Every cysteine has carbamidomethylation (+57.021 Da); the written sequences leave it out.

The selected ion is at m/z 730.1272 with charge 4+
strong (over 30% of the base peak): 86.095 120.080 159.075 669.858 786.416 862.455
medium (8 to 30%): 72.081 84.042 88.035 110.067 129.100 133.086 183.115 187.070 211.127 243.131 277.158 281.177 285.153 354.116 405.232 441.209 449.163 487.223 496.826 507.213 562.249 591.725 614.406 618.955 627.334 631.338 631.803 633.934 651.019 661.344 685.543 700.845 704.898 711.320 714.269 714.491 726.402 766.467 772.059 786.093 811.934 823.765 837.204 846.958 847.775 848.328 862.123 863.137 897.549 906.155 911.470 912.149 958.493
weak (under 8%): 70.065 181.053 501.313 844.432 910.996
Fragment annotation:
501.313,y4
766.467,y6
704.898,y12++
846.958,y15++
786.093,y20+++
823.765,y21+++
862.123,y22+++
187.070,b2
449.163,b4
562.249,b5
159.075,a2
285.153,NGL internal
72.081,V immonium
86.095,L/I immonium
120.080,F immonium
862.455,y22+++ 13C
Peptide call: DAFDLYDVDK[Carbamyl]NGLISAEELHKVLNR
Certainty: speculative, 15%
Other possibilities: DAFDLYDVDKNGLISAEELHK[Carbamyl]VLNR (speculative, 10%); something unlisted (fair, 75%)
Positional isomers that this scan does not fully resolve.
Observed mass: 2916.480 Da

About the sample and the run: Sample from Morus alba. Sample conditions: material: suspension culture cells; extract: total protein, phenol extraction, tryptic digest. The proteins had been digested by trypsin. The mass spectrometer used was 6550 iFunnel Q-TOF LC/MS, with CID as the fragmentation method.